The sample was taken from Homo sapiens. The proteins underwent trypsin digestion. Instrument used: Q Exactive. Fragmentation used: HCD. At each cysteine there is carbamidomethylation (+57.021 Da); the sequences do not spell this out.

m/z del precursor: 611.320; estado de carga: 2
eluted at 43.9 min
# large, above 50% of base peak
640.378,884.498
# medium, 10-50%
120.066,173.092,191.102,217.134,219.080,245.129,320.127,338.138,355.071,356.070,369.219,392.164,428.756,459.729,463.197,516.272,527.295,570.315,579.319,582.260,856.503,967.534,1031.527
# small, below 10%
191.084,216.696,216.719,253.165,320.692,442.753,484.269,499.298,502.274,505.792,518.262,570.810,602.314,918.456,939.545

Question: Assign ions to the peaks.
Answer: y1 +T at 120.066, y2 +A at 191.102, y3 +M[+15.9949] at 338.138, y5 +PF at 582.260, b4 at 527.295, b5 +L at 640.378, b5++ at 320.692, b6++ +P at 369.219, b7 +F at 884.498, b7++ at 442.753, b8 +M[+15.9949] at 1031.527, b8++ at 516.272, y2-H2O at 173.092, y3-H2O at 320.127, y5-CH4SO at 518.262, b2-NH3 at 253.165, b8-CH4SO at 967.534, a4 at 499.298, a7 at 856.503, parent-CH4SO++ at 579.319, parent-H2O++ at 602.314, internal M[+15.9949]A-CO at 191.084, internal PF-CO at 217.134, internal M[+15.9949]A at 219.080, internal PF at 245.129, internal PFM[+15.9949] at 392.164

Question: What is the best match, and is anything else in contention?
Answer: IRQELPFM[+15.9949]AT
Estimated confidence: very high, 99%

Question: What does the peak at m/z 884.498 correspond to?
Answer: The ion b7 gives the peak at m/z 884.498; it corresponds to the first 7 residues (IRQELPF), charge 1+.

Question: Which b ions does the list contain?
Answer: b4, b5, b6, b7 and b8.

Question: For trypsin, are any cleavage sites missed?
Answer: The enzyme failed to cut after R2, giving a count of 1.